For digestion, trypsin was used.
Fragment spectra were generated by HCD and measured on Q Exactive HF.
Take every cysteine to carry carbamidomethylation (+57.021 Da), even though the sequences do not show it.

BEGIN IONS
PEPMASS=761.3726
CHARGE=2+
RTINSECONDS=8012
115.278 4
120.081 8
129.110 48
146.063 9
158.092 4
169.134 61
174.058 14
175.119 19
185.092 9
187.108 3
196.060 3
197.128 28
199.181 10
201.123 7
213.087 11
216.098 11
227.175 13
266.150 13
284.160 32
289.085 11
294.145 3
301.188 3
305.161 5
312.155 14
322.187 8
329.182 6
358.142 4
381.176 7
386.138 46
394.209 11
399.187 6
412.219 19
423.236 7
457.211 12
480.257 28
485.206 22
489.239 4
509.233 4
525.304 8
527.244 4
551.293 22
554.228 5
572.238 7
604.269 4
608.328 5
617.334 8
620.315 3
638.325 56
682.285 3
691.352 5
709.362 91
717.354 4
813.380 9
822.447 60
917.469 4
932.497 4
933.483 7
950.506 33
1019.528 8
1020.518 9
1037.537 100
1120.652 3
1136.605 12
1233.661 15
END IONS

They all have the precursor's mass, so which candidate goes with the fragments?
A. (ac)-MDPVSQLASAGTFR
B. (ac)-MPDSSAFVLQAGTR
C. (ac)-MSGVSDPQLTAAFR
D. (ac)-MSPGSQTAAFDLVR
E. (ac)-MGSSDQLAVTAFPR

Result: A, (ac)-MDPVSQLASAGTFR.

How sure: firm, 99%
Annotated peaks: 1037.537 y10 | 709.362 y7 | 169.134 PV-28 internal | 822.447 y8 | 638.325 y6 | 386.138 b3 | 950.506 y9 | 284.160 PVS internal | 197.128 PV internal | 480.257 y4 | 485.206 b4 | 551.293 y5 | 412.219 PVSQ internal | 175.119 y1 | 1233.661 y12 | 174.058 b1 | 312.155 DPV internal | 266.150 PVS-18 internal | 1136.605 y11 | 457.211 a4 | 289.085 b2 | 213.087 DP internal | 216.098 SQ internal | 1020.518 y10-17 | 813.380 b7 | 185.092 DP-28 internal | 146.063 a1 | 120.081 F immonium | 322.187 y2 | 617.334 y12^2 | 525.304 PVSQL internal | 1019.528 y10-18 | 572.238 b5 | 933.483 y9-17 | 423.236 y3 | 399.187 DPVS internal | 329.182 SQL internal | 305.161 y2-17 | 608.328 y12-18^2 | 691.352 y7-18 | 554.228 b5-18 | 358.142 a3 | 158.092 y1-17 | 932.497 y9-18 | 682.285 b6-18 | 187.108 VS internal | 620.315 y6-18